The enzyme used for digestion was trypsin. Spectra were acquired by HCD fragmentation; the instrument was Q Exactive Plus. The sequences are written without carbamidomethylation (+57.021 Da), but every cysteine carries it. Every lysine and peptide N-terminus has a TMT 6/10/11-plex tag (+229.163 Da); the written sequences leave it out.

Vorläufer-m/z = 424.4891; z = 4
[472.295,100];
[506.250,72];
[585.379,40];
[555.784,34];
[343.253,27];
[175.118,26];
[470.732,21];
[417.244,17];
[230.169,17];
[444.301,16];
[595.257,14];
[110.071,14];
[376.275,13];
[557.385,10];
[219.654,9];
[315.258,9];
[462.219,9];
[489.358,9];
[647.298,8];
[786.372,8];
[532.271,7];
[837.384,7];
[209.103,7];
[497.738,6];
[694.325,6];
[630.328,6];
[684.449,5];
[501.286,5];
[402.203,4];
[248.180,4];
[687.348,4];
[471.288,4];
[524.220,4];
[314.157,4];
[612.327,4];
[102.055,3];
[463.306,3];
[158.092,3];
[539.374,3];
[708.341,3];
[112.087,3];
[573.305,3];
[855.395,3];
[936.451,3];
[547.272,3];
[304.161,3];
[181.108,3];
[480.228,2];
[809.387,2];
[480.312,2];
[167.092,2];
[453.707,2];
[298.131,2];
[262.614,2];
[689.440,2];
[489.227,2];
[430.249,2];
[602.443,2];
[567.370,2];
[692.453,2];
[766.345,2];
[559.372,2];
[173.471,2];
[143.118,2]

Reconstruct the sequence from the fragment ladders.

The precursor sits at m/z 424.4891 with charge 4+, so the neutral mass is 1693.927 Da.

y ladder from the C-terminus, baseline water + proton = 19.018:
y1 175.118: +156.100 = R
y2 304.161: +129.043 = E
y3 417.244: +113.083 = L/I
y4 532.271: +115.027 = D
y5 647.298: +115.027 = D
The whole peptide (MH+) lies 1047.64 above the last y ion, matching a stretch of undetermined residues

Here is the b series, read from the N-terminus and starting from a proton (1.007):
b1 343.253: +342.246 = L/I with the terminal +229.16
b2 472.295: +129.042 = E
b3 585.379: +113.084 = L/I
b4 684.449: +99.070 = V

The complement of y 647.298 lies 364.19 from b 684.449: a stretch of undetermined residues

The steps fix LELV(364.19 Da)DDLER, where a mass stands for residues that they leave open. Mass does not tell L from I, so L stands for either.

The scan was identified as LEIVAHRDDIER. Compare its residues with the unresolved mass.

- AHR: calculated 364.197, observed 364.19
The peptide's calculated mass is 1693.931 Da.

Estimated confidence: confident, 99%
What each peak is:
- y1, 175.12
- y2, 304.16
- y3, 417.24
- y4, 532.27
- y5, 647.30
- y6++, 402.20
- y7++, 470.73
- y7+++, 314.16
- y8++, 506.25
- y9++, 555.78
- y10++, 612.33
- b1, 343.25
- b2, 472.30
- b3, 585.38
- b4, 684.45
- y1-NH3, 158.09
- y6-NH3, 786.37
- y7-NH3++, 462.22
- y8-NH3++, 497.74
- y9-NH3++, 547.27
- b3-H2O, 567.37
- a1, 315.26
- a2, 444.30
- a3, 557.39
- internal AH-CO, 181.11
- internal AH, 209.10
- internal AHRD, 480.23
- internal HRDD, 524.22
- imm E, 102.06
- imm H, 110.07
- imm R-NH3, 112.09
- whole tag, 230.17